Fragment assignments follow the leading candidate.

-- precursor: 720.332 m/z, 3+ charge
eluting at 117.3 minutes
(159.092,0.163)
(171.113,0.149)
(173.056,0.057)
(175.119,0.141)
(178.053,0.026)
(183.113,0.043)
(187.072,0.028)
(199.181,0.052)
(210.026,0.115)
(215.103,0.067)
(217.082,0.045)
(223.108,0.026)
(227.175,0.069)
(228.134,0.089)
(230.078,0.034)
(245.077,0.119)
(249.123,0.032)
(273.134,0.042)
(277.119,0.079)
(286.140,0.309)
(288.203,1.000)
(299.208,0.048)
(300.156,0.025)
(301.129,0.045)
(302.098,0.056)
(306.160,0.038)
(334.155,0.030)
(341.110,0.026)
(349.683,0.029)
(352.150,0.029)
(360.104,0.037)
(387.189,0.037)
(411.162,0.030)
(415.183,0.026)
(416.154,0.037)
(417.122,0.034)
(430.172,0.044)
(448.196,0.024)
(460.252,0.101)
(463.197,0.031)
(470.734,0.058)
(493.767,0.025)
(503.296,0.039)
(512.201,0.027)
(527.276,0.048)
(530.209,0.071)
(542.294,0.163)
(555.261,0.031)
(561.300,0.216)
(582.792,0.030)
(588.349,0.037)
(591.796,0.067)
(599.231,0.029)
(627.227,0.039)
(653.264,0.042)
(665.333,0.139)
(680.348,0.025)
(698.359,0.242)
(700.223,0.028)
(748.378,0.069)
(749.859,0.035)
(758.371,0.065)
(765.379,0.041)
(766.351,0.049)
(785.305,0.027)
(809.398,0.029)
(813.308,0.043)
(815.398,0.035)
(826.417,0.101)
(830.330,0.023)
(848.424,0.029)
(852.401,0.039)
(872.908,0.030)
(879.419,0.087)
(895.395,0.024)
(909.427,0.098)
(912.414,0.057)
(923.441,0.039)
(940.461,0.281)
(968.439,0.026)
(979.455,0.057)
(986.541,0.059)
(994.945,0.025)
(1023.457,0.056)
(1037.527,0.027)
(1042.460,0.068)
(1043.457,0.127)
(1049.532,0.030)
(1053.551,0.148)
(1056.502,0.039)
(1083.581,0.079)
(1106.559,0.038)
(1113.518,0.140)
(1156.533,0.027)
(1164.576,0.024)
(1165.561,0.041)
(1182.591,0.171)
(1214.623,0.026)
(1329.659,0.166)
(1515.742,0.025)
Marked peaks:
159.09	W immonium
171.11	b2
173.06	GD internal
175.12	y1
217.08	DE-28 internal
228.13	IN internal
230.08	DN internal
245.08	DE internal
249.12	FE-28 internal
273.13	NW-28 internal
277.12	FE internal
286.14	b3
288.20	y2
301.13	NW internal
302.10	GDE internal
306.16	WF-28 internal
334.16	WF internal
349.68	y6^2
360.10	DED internal
387.19	a4
411.16	HTGD internal
415.18	b4
416.15	DNW internal
448.20	NWF internal
460.25	y4
463.20	WFE internal
470.73	y8^2
512.20	b5-18
527.28	y9^2
530.21	b5
561.30	y5
582.79	y10-18^2
591.80	y10^2
627.23	b6-17
665.33	y11^2
680.35	y6-18
698.36	y6
749.86	y12-17^2
758.37	y12^2
809.40	y7-17
813.31	b7-17
815.40	y13^2
826.42	y7
830.33	b7
872.91	y14^2
923.44	y8-17
940.46	y8
994.95	y16^2
1023.46	y17^2
1053.55	y9
1164.58	y10-18
1165.56	y10-17
1182.59	y10
1329.66	y11
1515.74	y12
Peptide candidates:
1. LGDEDNWFEINQHTGDLR, probability 0.99
Modifications: none
Calculated monoisotopic mass: 2157.9716 Da
Share of listed intensity explained: 69%
Bond coverage: 16 of 17
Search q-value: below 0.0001
Neutral mass: 2157.974 Da
Order taken from the database: G15-D16

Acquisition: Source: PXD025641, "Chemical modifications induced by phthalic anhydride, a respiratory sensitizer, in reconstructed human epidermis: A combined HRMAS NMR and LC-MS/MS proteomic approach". In terms of species, the sample is from Homo sapiens. The sample: material: reconstructed human epidermis; treatment: phthalic anhydride (13C). The proteins underwent trypsin digestion. The mass spectrometer was Q Exactive HF.